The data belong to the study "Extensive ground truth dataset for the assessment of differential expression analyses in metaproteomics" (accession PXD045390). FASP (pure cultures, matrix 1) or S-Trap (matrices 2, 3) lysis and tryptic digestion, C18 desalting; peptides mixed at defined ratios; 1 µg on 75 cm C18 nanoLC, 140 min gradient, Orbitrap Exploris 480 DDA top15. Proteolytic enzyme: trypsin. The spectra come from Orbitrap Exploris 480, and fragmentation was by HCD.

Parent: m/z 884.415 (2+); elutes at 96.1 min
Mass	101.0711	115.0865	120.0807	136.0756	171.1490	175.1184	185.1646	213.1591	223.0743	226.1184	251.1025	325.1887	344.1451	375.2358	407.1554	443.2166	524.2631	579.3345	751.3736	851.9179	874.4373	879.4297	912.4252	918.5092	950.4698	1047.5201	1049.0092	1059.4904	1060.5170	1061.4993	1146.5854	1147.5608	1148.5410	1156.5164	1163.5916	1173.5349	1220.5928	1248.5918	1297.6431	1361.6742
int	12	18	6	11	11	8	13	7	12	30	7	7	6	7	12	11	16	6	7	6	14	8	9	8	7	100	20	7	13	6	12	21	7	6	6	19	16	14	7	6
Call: DYQLTSWSNDAVVNR
Confidence: high
Alternatives: nothing close
Elemental formula: C76H114N22O27
Matched intensity: 23%
Precursor neutral mass: 1766.815 Da
Assigned peaks:
y1 175.1184
y8 874.4373
y9 1060.5170
y10 1147.5608
y11 1248.5918
y12 1361.6742
b3 407.1554
a2 251.1025
Q immonium 101.0711
Y immonium 136.0756